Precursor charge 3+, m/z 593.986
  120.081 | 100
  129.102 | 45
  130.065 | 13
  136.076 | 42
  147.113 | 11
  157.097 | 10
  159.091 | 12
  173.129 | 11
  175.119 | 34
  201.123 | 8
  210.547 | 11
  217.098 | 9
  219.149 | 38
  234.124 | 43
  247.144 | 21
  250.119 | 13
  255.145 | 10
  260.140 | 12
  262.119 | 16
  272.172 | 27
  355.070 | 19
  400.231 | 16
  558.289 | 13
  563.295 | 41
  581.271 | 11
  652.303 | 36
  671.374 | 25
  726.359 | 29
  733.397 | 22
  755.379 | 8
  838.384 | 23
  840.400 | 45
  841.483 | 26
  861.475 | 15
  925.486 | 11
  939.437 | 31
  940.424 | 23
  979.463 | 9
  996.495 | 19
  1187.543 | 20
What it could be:
1) KNTVDLLGVNYYQPR (confidence 0.99)
Molecular formula: C80H126N22O24; Bonds covered: 10 of 14; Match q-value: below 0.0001; Protein: 6-phospho-beta-glucosidase GmuD (gmuD, O05508); Taxon: Bacillus subtilis; Measured neutral mass: 1778.936 Da
Identified fragments: 136.076 is immonium Y | 175.119 is y1+ | 255.145 is y2-NH3+ | 272.172 is y2+ | 400.231 is y3+ | 558.289 is b5+ | 563.295 is y4+ | 671.374 is b6+ | 726.359 is y5+ | 840.400 is y6+ | 841.483 is b8+ | 979.463 is y8-NH3+ | 996.495 is y8+

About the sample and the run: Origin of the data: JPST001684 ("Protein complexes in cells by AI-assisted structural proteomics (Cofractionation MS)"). Source species: Bacillus subtilis subsp. subtilis str. 168. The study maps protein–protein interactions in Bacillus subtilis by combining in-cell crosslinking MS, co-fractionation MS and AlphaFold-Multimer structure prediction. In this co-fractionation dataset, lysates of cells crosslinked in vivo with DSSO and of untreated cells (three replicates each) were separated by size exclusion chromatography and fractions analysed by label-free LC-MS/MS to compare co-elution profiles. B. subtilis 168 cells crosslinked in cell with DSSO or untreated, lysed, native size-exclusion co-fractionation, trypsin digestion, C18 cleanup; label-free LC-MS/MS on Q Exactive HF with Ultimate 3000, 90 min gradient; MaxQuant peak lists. Conditions of this sample: strain: 168. The protein sample was treated with trypsin for digestion.